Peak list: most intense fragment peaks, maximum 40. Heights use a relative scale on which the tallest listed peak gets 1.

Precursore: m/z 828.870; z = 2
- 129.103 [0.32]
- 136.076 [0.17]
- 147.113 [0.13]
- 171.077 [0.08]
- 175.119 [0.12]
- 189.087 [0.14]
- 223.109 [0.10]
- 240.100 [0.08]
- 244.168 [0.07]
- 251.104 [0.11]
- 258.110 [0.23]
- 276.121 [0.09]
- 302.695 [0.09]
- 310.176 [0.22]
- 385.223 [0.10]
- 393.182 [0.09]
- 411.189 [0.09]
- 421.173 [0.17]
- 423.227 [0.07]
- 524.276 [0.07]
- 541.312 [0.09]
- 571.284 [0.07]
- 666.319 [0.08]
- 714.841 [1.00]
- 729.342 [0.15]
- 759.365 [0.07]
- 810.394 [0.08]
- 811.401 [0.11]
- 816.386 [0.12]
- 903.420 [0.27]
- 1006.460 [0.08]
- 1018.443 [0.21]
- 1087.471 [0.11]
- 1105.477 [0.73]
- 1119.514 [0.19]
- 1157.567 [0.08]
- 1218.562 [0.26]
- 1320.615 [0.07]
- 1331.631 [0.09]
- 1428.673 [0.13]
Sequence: TSSYLSDSGSTGEHTK
Assignment confidence: 0.99
Modified residues: none; Formula: C67H105N19O30; Matched intensity: 53%; Cleavages seen: 11 of 15; Measured neutral mass: 1655.725 Da
Annotated peaks:
- 129.103 [0.32] y1-H2O
- 136.076 [0.17] imm(Y)
- 147.113 [0.13] y1
- 171.077 [0.08] b2-H2O
- 175.119 [0.12] ?
- 189.087 [0.14] b2
- 223.109 [0.10] internal-SY-CO
- 240.100 [0.08] ?
- 244.168 [0.07] ?
- 251.104 [0.11] internal-SY
- 258.110 [0.23] b3-H2O
- 276.121 [0.09] b3
- 302.695 [0.09] ?
- 310.176 [0.22] ?
- 385.223 [0.10] y3
- 393.182 [0.09] ?
- 411.189 [0.09] ?
- 421.173 [0.17] b4-H2O
- 423.227 [0.07] ?
- 524.276 [0.07] ?
- 541.312 [0.09] ?
- 571.284 [0.07] y5
- 666.319 [0.08] ?
- 714.841 [1.00] ?
- 729.342 [0.15] ?
- 759.365 [0.07] y7
- 810.394 [0.08] ?
- 811.401 [0.11] ?
- 816.386 [0.12] y8
- 903.420 [0.27] y9
- 1006.460 [0.08] ?
- 1018.443 [0.21] y10
- 1087.471 [0.11] y11-H2O
- 1105.477 [0.73] y11
- 1119.514 [0.19] ?
- 1157.567 [0.08] ?
- 1218.562 [0.26] y12
- 1320.615 [0.07] ?
- 1331.631 [0.09] ?
- 1428.673 [0.13] ?

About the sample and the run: This sample is of Homo sapiens origin. Sample details: strain: OVISE; material: cultured cells; genotype: ARID1A mutant with tet-inducible wild-type ARID1A; treatment: doxycycline (ARID1A induction); dose: 1 µg/ml; time: 96 h; medium: RPMI 1640 with 10% fetal calf serum. Fragmentation was carried out by HCD.